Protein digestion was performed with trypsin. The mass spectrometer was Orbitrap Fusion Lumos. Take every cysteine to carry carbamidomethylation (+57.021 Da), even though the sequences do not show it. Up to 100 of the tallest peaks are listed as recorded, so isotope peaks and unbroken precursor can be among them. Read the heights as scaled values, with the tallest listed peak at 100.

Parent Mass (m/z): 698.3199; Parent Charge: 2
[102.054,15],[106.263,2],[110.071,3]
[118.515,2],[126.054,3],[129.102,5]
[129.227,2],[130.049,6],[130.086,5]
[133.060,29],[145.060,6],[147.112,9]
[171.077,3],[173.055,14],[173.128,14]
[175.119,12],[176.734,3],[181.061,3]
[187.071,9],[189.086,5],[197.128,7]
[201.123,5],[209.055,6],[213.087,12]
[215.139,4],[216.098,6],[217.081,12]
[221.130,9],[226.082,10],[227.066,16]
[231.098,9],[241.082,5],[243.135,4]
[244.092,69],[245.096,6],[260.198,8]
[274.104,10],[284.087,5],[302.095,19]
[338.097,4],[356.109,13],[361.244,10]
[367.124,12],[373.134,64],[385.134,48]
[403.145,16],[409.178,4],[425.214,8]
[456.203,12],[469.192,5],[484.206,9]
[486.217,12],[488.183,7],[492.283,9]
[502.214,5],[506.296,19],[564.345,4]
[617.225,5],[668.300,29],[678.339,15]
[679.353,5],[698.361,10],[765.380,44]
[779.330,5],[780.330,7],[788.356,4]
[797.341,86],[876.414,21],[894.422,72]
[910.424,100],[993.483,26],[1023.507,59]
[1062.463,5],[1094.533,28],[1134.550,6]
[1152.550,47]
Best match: DQELIENESYR
Chance of being right: 0.99
Theoretical neutral mass: 1394.6314 Da | Mass error: -4.4 ppm | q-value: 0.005 | Order not fixed by the main ion series: D1-Q2, N7-E8, S9-Y10
Identified fragments: imm(E) at 102.054 | y1 at 175.119 | ES-CO internal at 189.086 | EL-CO internal at 215.139 | a2 at 216.098 | ES internal at 217.081 | b2-H2O at 226.082 | b2-NH3 at 227.066 | EL internal at 243.135 | b2 at 244.092 | b2+i at 245.096 | b3-NH3 at 356.109 | b3 at 373.134 | y3 at 425.214 | b4-NH3 at 469.192 | b4 at 486.217 | y5 at 668.300 | y6-H2O at 779.330 | y6 at 797.341 | y7 at 910.424 | y8 at 1023.507 | y9-H2O at 1134.550 | y9 at 1152.550